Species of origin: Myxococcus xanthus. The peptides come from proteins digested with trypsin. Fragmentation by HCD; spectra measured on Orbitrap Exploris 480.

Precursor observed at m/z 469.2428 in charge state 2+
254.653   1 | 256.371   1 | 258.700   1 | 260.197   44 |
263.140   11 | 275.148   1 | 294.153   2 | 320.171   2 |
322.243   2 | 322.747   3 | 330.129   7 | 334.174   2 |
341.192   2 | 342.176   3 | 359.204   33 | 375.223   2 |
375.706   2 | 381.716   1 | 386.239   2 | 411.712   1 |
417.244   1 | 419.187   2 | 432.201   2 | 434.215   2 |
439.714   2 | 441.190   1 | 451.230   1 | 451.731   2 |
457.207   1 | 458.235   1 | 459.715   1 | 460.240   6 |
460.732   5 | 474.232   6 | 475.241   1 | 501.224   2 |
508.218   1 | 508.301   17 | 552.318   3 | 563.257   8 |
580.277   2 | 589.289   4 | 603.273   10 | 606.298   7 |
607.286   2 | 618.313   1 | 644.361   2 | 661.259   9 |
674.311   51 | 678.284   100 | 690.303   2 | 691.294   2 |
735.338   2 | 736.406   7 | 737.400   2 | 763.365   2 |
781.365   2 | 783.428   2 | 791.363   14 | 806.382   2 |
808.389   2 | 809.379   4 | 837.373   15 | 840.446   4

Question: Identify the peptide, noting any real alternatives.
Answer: RYGGEDLK
How sure: 90%

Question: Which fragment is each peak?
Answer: 260.197 -> y2+; 320.171 -> b2+; 375.223 -> y3+; 434.215 -> b4+; 460.240 -> precursor-H2O++; 460.732 -> precursor-NH3++; 563.257 -> b5+; 618.313 -> y6+; 661.259 -> b6-NH3+; 678.284 -> b6+; 763.365 -> y7-H2O+; 781.365 -> y7+; 791.363 -> b7+
Probable co-eluting peptide: VYAEDPSR, 2+, precursor 468.72. Ions: 263.140 -> b2+; 334.174 -> b3+; 359.204 -> y3+; 474.232 -> y4+; 603.273 -> y5+; 674.311 -> y6+; 837.373 -> y7+